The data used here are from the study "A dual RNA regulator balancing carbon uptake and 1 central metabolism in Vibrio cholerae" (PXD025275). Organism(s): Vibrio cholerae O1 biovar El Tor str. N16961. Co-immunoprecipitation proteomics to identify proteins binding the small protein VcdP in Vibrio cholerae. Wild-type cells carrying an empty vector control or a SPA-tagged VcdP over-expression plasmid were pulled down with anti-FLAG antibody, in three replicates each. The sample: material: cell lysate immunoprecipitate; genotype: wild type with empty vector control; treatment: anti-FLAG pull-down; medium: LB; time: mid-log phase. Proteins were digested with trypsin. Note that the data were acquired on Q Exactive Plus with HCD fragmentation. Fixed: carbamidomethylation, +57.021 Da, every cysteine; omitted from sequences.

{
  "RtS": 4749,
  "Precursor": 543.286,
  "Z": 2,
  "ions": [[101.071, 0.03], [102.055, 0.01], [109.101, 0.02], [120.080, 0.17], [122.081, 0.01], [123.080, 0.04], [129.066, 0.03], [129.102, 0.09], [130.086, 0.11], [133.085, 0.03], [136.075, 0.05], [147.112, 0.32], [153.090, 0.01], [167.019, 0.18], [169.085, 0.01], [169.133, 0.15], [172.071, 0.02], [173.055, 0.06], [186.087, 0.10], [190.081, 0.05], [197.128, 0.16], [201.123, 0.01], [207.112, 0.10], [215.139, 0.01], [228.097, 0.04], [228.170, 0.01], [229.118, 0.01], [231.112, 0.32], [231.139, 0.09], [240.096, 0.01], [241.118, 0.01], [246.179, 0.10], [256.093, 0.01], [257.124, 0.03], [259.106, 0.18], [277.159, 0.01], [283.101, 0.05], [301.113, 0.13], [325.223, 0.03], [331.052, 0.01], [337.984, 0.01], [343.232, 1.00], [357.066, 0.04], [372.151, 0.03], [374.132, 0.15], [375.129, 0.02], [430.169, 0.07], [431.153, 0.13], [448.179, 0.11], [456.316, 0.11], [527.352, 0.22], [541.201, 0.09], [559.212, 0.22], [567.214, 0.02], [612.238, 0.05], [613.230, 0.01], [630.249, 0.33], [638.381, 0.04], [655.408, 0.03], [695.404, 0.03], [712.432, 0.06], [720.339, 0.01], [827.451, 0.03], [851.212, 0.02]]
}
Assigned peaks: immonium Q at 101.071 | immonium F at 120.080 | y1-H2O at 129.102 | y1-NH3 at 130.086 | y1 at 147.112 | int PV-CO at 169.133 | int DG at 173.055 | int GQ at 186.087 | int PV at 197.128 | y2-H2O at 228.170 | a2 at 231.112 | y2 at 246.179 | int GQA at 257.124 | b2 at 259.106 | int DGQ at 301.113 | y3-H2O at 325.223 | y3 at 343.232 | int DGQA at 372.151 | b3 at 374.132 | b4 at 431.153 | int FDGQ at 448.179 | y4 at 456.316 | y5 at 527.352 | b5-H2O at 541.201 | b5 at 559.212 | b6-H2O at 612.238 | b6 at 630.249 | y6-NH3 at 638.381 | y6 at 655.408 | y7-NH3 at 695.404 | y7 at 712.432 | y8 at 827.451
Leading candidate: (pyro)-QFDGQAIPVK
Assignment confidence: firm
Modified residues: cyclisation to pyroglutamate on the N-terminus
Elemental formula: C50H76N12O15
Calculated mass: 1084.5553 Da
Bond coverage: 8 of 9
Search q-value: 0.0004
Protein match: Dual-specificity RNA methyltransferase RlmN (rlmN, Q9KTX3)
Measured neutral mass: 1084.557 Da
Residues the ladder does not order: Q1-F2